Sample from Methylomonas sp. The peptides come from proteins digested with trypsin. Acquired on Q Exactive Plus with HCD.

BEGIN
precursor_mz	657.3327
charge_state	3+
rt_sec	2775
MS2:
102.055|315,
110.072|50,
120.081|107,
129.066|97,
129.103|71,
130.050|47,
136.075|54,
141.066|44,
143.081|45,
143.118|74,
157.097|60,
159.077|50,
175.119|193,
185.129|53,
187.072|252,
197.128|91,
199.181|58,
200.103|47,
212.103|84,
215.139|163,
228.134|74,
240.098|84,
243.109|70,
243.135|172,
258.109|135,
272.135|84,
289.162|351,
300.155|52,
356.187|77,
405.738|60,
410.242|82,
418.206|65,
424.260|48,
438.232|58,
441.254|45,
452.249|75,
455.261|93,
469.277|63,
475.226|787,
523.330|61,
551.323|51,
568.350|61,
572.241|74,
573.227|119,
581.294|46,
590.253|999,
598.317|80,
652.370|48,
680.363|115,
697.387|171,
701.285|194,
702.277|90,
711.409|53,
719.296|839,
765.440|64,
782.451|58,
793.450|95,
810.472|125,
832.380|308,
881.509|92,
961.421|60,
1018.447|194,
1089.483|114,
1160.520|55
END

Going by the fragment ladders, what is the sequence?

The 3+ precursor ion, m/z 657.3327, has neutral mass 1968.976 Da.

From the C-terminus, the y series, with water plus one proton (19.018) as its origin:
y1 175.119: +156.101 = R
y2 289.162: +114.043 = N
y3 418.206: +129.044 = E
y4 475.226: +57.020 = G
y5 590.253: +115.027 = D
y6 719.296: +129.043 = E
y7 832.380: +113.084 = L/I
y8 961.421: +129.041 = E
y9 1018.447: +57.026 = G
y10 1089.483: +71.036 = A
y11 1160.520: +71.037 = A
Difference between MH+ and the last y ion: 809.46 = a stretch of undetermined residues

In the b series, reading runs from the N-terminus and begins at a proton (1.007):
b? 157.097: +156.090 = a gap that could be R, or G + V
b? 228.134: +71.037 = A
b? 455.261: +227.127 = a gap that could be A + R, or L/I + N, or Q + V
b? 568.350: +113.089 = L/I
b? 697.387: +129.037 = E
b? 810.472: +113.085 = L/I
b? 881.509: +71.037 = A

Combined: [156.090]A[227.127]LELAAGELEDGENR. These steps give only the mass of each gap. L is written for L/I.

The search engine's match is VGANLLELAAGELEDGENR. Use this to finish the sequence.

Gap 156.090 -> VG (156.090)
Gap 227.127 -> NL (227.127)
Calculated mass 1968.975 Da; observed 1968.976 Da.

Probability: 99%
Labelled peaks: {"y1": 175.119, "y2": 289.162, "y3": 418.206, "y4": 475.226, "y5": 590.253, "y6": 719.296, "y7": 832.380, "y8": 961.421, "y9": 1018.447, "y10": 1089.483, "y11": 1160.520, "b2": 157.097, "b3": 228.134, "b5": 455.261, "b6": 568.350, "b7": 697.387, "b8": 810.472, "b9": 881.509, "y2-NH3": 272.135, "y5-H2O": 572.241, "y5-NH3": 573.227, "y6-H2O": 701.285, "b5-NH3": 438.232, "b6-NH3": 551.323, "b7-NH3": 680.363, "b8-NH3": 793.450, "a2": 129.103, "internal-GA": 129.066, "internal-AA": 143.081, "internal-GE-CO": 159.077, "internal-LA": 185.129, "internal-GE": 187.072, "internal-AAG": 200.103, "internal-LE-CO": 215.139, "internal-AGE-H2O": 240.098, "internal-GAN": 243.109, "internal-LE": 243.135, "internal-AGE": 258.109, "internal-GEL": 300.155, "Imm-E": 102.055}